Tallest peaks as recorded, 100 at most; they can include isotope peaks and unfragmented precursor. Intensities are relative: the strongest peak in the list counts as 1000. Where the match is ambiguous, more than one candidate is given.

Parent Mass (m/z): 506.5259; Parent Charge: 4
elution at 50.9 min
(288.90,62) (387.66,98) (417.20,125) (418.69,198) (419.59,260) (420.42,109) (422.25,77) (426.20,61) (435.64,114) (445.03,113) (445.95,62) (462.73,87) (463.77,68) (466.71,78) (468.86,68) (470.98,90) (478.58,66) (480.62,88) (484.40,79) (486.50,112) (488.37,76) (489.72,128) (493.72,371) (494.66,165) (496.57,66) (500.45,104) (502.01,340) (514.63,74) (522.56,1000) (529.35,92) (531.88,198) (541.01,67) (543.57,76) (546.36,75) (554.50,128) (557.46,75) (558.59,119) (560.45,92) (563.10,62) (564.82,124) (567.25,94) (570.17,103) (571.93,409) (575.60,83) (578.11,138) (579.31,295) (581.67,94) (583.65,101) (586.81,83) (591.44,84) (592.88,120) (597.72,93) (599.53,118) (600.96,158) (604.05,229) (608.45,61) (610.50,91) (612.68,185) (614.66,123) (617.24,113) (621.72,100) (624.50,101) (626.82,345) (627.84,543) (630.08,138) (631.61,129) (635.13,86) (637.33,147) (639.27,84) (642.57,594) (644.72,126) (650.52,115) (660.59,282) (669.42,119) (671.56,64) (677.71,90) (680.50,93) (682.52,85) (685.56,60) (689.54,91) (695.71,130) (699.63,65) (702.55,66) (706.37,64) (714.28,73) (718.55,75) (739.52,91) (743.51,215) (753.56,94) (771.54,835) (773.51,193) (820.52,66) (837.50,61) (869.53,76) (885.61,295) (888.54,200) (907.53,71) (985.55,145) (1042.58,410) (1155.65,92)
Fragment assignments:
502.01: precursor-H2O++++
626.82: y11++
642.57: b6
682.52: b13++ or y12-H2O++
771.54: b7
773.51: y6
888.54: y7
985.55: y8
1042.58: y9
1155.65: y10
Sequence: TARIEAEPLGPDLEDLKR
Posterior probability: 0.99
PTMs: none
Chemical formula: C87H147N25O30
Monoisotopic mass: 2022.0746 Da
Precursor error: -0.0 ppm
Intensity explained: 22%
Protein match: Dystrophin (DMD, A0A6J0TE40)
Taxon: Pogona vitticeps
Measured neutral mass: 2022.074 Da
Order not fixed by the main ion series: T1-A6, L13-R18

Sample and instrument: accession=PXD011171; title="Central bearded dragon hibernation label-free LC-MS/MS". Taxonomy: Pogona vitticeps. The study profiles transcriptome and proteome changes across the hibernation season in a reptile, the central bearded dragon. Brain, heart and skeletal muscle were taken from three male animals per time point; proteomics compared late hibernation with 2 months post-arousal using label-free quantification. The proteins were cleaved with trypsin. MS instrument: Orbitrap Fusion Lumos. Expect fragment mass errors of up to 0.5 m/z.